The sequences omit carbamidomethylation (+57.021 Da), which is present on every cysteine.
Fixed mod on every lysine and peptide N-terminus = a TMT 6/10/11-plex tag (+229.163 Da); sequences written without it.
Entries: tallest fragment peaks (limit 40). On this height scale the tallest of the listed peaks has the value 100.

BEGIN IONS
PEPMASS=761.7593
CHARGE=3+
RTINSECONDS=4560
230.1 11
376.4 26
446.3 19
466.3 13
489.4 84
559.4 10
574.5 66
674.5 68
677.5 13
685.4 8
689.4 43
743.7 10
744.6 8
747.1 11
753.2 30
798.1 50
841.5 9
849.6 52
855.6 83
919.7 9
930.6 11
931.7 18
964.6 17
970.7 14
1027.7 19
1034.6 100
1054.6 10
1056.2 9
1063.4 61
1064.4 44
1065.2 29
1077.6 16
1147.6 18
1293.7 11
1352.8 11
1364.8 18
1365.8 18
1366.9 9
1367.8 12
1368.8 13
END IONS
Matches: {"NTEDLQCYVKPTK": "almost certain"}
Monoisotopic mass: 2282.2549 Da
Backbone bonds with an ion: 6 of 12
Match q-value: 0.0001
Species: Homo sapiens
Observed mass: 2282.256 Da
Residues the ladder does not order: T2-D4, L5-Q6, C7-V9, P11-T12
Annotation: y1 376.4, y3 574.5, y7^2 677.5, b4 689.4, y9^2 798.1, y10^2 or b10^2 855.6, b6 930.6, y4 931.7, y12^2 970.7, b9 1352.8

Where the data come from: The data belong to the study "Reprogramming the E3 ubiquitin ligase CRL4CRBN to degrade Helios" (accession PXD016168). Taxonomy: Homo sapiens. The sample: run type: fraction series; strain: Jurkat; material: cells; health: T-cell acute lymphoblastic leukemia cell line; time: 4 hours; tmt channels: vehicle (DMSO) x3, ALV1 1 µM, ALV2 1 µM; fraction: 17. For digestion, trypsin was used. Recorded with CID fragmentation (instrument: Orbitrap Fusion Lumos). Fragment masses are of low resolution, good to about 0.5 m/z.